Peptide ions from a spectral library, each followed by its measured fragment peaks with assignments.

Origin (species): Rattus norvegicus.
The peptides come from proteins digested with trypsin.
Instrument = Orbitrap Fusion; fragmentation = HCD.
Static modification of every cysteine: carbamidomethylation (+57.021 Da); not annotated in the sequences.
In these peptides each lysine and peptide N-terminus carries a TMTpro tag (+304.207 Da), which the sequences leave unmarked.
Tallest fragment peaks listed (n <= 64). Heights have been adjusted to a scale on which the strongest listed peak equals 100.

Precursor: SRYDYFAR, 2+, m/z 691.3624
120.081 17 imm F
136.076 24 imm Y
157.108 8 y1-H2O
158.092 15 y1-NH3
175.119 86 y1
213.069 47
229.129 9 y2-NH3
230.170 31
233.180 10
246.156 11 y2
248.194 8
283.144 10 internal YF-CO
305.214 34 tag ion
311.139 9 internal YF
322.240 8
323.225 21
330.108 6
376.197 8 y3-NH3
388.287 15
392.246 15 b1
403.857 6
413.722 24 b4++
414.176 12
451.319 25
506.325 9
520.305 7
531.320 7 b2-NH3
539.260 7 y4-NH3
548.347 7 b2
548.372 13
554.791 8
556.264 6
556.288 100 y4
595.341 7
613.312 6
635.404 10
652.287 8
661.347 16
668.310 11
671.314 11 y5
673.844 8
682.357 8 prec-H2O++
682.849 32 prec-NH3++
694.383 8 b3-NH3
748.414 10
751.394 10
754.450 12
809.411 33 b4-NH3
826.437 53 b4
834.376 11 y6
972.475 7 b5-NH3
1049.479 8
1051.473 6
1067.490 12
1069.495 13
1108.571 10
1147.534 6
1163.560 18
1179.610 19
1189.542 9
1190.541 10
1206.566 17
1207.567 21
1225.608 6
Estimated probability: 99%

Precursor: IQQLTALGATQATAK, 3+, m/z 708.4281
120.081 7
145.097 5 internal TA-CO
155.081 7 internal TA-H2O
157.134 4 internal AL-CO
172.108 4
173.092 7 internal TA
175.119 7
183.076 4
183.113 4
185.129 4 internal AL
197.128 12
212.103 13 internal TQ-H2O
229.130 4
230.113 20 internal TQ
230.170 16
233.180 7
240.098 5
242.150 7 internal QL
268.165 5
273.682 16
282.195 8
283.140 8 internal ATQ-H2O
301.151 6 internal ATQ
305.214 19 tag ion
308.160 5
323.225 7
325.187 22
337.711 27
340.161 5
369.224 4
380.255 5
388.287 11
390.303 11 a1
394.254 18
418.298 54 b1
427.258 14
435.772 91
444.777 25
450.317 4
451.320 100 y1
457.293 8
471.290 60
480.296 5
522.357 43 y2
536.837 4
546.357 48 b2
564.404 8
565.349 5
623.404 48 y3
673.412 5
674.415 68 b3
676.431 13 y4-H2O
677.486 5
694.441 32 y4
787.499 27 b4
805.472 6 y5-NH3
822.500 6 y5
870.537 14 b5-H2O
888.547 18 b5
941.574 16 b6-H2O
959.584 21 b6
1072.670 9 b7
1129.690 5 b8
1261.745 6
Estimated probability: 99%

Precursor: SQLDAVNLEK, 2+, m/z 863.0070
120.081 6
136.076 15
158.092 6
173.149 4
175.119 12
179.170 5
212.103 5
230.170 45
232.177 9
233.180 18
246.156 21
248.194 8
251.204 4
305.214 51 tag ion
323.225 5
340.149 5
364.251 5 a1
374.235 7
376.251 5
376.287 6
388.287 18
390.303 4
392.246 32 b1
404.282 18
406.262 4
418.298 12
437.250 4
442.273 7
451.319 100 y1
465.245 10
492.309 5 a2
502.295 4 b2-H2O
503.351 8
520.305 33 b2
548.372 20
564.311 8
564.404 8
566.346 6
580.362 27 y2
605.394 7 a3
616.325 4
633.388 19 b3
677.395 5
693.447 22 y3
722.798 13
748.415 85 b4
790.460 5 y4-NH3
791.460 5 a5
807.489 29 y4
819.452 46 b5
845.486 37
890.526 7 a6
906.556 9 y5
918.522 24 b6
977.595 18 y6
1013.735 4
1032.564 18 b7
1145.646 7 b8
1205.697 5 y8
1274.686 6 b9
1563.860 5
1564.863 9
1568.879 5
1569.885 7
Estimated probability: 99%

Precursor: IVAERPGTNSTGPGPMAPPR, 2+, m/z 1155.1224
155.081 9 internal PG
158.092 12 y1-NH3
159.434 8
175.119 39 y1
206.584 8
212.139 45
212.599 85
212.606 63
230.170 11
255.145 27 y2-NH3
272.172 10 y2
305.214 28 tag ion
309.191 19
317.629 8
351.213 9 y3-H2O
352.198 74 y3-NH3
365.791 9
369.224 58 y3
385.504 9
390.303 45 a1
404.490 8
418.298 100 b1
440.261 21 y4
511.232 9
517.366 48 b2
588.404 24 b3
595.274 8
668.355 10 y6
717.446 25 b4
734.471 15
788.393 12 y16-NH3++
796.900 24 y16++
821.445 17 b14++
822.427 25 y8
828.523 11
831.525 9
845.552 11 a5
856.518 13 b5-NH3
873.545 20 b5
879.450 19 y9
935.493 16 b16++
955.948 9
971.009 18 b17++
980.500 9 y10
1125.091 8
1133.104 17
1133.609 35
1146.112 18 prec-H2O++
1146.611 42 prec-NH3++
1402.796 11
1436.697 78 y15
1462.087 10
1487.808 13 b12
1741.899 10
1776.846 10
1792.896 10
1875.917 11
1913.021 45 a17
1941.029 16 b17
1942.010 26
2131.063 11
2138.088 10
2153.126 10
2330.026 10
Estimated probability: 99%

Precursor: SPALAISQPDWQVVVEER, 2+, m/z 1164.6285
138.055 98
144.066 14
168.065 38
169.097 7
175.119 16 y1
186.076 33
204.087 100
230.170 15
232.177 5
233.180 6
248.194 7
251.204 7
275.009 12
275.993 7
276.216 8
282.181 6 internal PAL
301.570 9
304.161 20 y2
305.214 29 tag ion
315.145 6
317.019 34
348.256 7
353.218 5 internal PALA
362.273 6
364.251 10 a1
388.287 16
390.303 23
392.246 44 b1
398.167 5
401.040 9
418.298 30
419.050 15
427.298 5
435.324 9
451.320 22
460.077 10
466.302 5 internal PALAI
505.239 8
505.329 6
527.225 10 internal QPDW
532.341 12 a3
534.267 6
560.337 27 b3
562.351 17
598.261 5
624.295 7
626.291 6 internal PDWQV
630.295 5
645.424 9 a4
667.393 8
673.419 20 b4
721.677 12
744.456 21 b5
857.539 11 b6
1044.547 54 y8
1256.625 18 y10
1471.714 10 y12
1490.310 5
1584.796 6 y13
1655.833 5 y14
1768.915 5 y15
1938.016 6
2169.104 6
2173.126 5
Estimated probability: 99%